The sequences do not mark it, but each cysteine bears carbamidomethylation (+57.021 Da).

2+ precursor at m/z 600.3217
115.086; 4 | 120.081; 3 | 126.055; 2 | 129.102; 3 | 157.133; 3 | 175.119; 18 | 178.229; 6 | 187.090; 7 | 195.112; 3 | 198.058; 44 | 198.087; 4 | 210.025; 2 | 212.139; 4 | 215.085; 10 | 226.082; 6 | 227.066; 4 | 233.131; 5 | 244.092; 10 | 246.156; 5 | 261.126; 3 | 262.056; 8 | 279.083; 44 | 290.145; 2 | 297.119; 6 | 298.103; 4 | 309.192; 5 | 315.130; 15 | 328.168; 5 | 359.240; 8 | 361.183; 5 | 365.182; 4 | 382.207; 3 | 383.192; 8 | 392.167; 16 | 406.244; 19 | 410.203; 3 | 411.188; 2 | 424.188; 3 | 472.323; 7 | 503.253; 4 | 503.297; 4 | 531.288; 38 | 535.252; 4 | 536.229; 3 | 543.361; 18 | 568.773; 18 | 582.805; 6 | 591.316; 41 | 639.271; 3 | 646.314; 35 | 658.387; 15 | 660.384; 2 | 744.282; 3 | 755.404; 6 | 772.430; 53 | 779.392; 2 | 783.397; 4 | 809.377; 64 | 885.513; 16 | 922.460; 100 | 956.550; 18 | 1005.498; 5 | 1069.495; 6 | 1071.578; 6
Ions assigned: 175.12 y1, 226.08 b2-H2O, 227.07 b2-NH3, 244.09 b2, 246.16 y2, 297.12 b3-H2O, 298.10 b3-NH3, 315.13 b3, 359.24 y3, 410.20 b4-H2O, 411.19 b4-NH3, 472.32 y4, 543.36 y5, 591.32 p-H2O^2, 639.27 b6-H2O, 658.39 y6, 755.40 y7-NH3, 772.43 y7, 885.51 y8, 956.55 y9, 1071.58 y10
Candidate sequences:
  QDAINDAILAR - 0.99
Mods: none; Formula: C50H86N16O18; Calculated monoisotopic mass: 1198.6306 Da; Error: -1.5 ppm; Share of listed intensity explained: 34%; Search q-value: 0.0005; Precursor neutral mass: 1198.629 Da; Stretches of unproven order: none
Another precursor seems to contribute: MM[Oxidation]LYDGLADR, 2+, precursor 600.77. Ions: 279.08 b2, 290.15 y2, 361.18 y3, 392.17 b3, 531.29 y5, 646.31 y6, 809.38 y7, 922.46 y8, 1069.50 y9

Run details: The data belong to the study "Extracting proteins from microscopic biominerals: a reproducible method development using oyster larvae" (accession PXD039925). Sample from Magallana hongkongensis. Experimental condition: material: larval shell; time: larva. Peptides were produced with trypsin as the protease. Spectra were acquired by HCD fragmentation; the instrument was Orbitrap Fusion Lumos.